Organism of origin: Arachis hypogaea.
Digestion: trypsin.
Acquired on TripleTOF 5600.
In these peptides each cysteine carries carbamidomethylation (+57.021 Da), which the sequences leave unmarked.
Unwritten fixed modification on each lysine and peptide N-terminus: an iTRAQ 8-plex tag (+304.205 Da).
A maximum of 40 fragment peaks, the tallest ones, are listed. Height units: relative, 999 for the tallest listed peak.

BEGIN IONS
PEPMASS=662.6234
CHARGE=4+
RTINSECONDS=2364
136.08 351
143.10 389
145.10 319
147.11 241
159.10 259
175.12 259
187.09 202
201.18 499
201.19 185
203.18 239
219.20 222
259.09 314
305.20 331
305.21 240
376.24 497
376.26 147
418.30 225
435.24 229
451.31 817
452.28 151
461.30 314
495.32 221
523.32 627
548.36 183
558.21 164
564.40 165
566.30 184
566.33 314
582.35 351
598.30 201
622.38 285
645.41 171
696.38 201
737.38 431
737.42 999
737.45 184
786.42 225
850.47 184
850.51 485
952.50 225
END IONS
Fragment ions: 451.31 y1 +K, 582.35 y2 +M, 786.42 y8(2+), 376.26 b1 +A, 523.32 b2 +F, 622.38 b3 +V, 737.42 b4 +D, 850.51 b5 +L, 495.32 a2
Peptide call: AFVDLILKPSEEDMK [99%]
Chemical formula: C99[13C]21H199N26[15N]3O34S; Calculated mass: 2646.5071 Da; Precursor error: -16.1 ppm; Explained intensity: 34%; Bond coverage: 8 of 14; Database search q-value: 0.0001; From protein: glucose-6-phosphate 1-epimerase (Ahy_A04g020443, A0A445DHQ6); Organism: Arachis hypogaea; Precursor neutral mass: 2646.464 Da; Order taken from the database: K8-D13